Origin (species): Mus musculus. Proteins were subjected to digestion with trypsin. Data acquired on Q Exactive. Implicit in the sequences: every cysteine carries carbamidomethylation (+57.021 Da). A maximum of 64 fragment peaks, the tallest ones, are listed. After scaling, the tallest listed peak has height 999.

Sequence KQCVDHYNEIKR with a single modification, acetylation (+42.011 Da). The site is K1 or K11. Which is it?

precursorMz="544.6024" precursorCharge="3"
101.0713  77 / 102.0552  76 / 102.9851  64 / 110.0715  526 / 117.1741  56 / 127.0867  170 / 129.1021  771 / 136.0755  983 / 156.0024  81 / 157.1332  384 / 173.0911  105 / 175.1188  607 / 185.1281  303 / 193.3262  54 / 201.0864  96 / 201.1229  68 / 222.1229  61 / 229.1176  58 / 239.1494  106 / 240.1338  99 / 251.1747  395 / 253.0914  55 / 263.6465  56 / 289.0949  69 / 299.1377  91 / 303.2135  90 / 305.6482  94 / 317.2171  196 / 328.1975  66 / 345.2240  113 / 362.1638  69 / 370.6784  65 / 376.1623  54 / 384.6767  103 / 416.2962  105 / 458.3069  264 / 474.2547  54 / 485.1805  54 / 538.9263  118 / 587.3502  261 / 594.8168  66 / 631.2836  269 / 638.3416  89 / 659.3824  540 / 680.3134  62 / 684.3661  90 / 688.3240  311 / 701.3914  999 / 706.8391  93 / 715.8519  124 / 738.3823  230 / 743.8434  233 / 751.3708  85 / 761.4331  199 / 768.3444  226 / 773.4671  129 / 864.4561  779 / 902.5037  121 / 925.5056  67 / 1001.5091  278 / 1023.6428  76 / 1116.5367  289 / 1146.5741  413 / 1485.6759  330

It is on K11, making the peptide KQCVDHYNEIK(+42.01)R. The fragment evidence, y10++ at 688.3240, y5 at 701.3914 and y6 at 864.4561, agrees with K11 but not with K1.

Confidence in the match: confident, 99%
Fragment ions: Imm-Q at 101.0713 | Imm-E at 102.0552 | Imm-H at 110.0715 | Imm-Y at 136.0755 | y1 at 175.1188 | b2-H2O at 239.1494 | b2-NH3 at 240.1338 | internal DH at 253.0914 | internal QC at 289.0949 | y2-NH3 at 328.1975 | y2 at 345.2240 | b6-NH3++ at 376.1623 | b6++ at 384.6767 | y3 at 458.3069 | p-NH3+++ at 538.9263 | y4 at 587.3502 | b5 at 631.2836 | y5-NH3 at 684.3661 | y10++ at 688.3240 | y5 at 701.3914 | y11-NH3++ at 743.8434 | b6 at 768.3444 | y6 at 864.4561 | y7 at 1001.5091 | y8 at 1116.5367 | y11-H2O at 1485.6759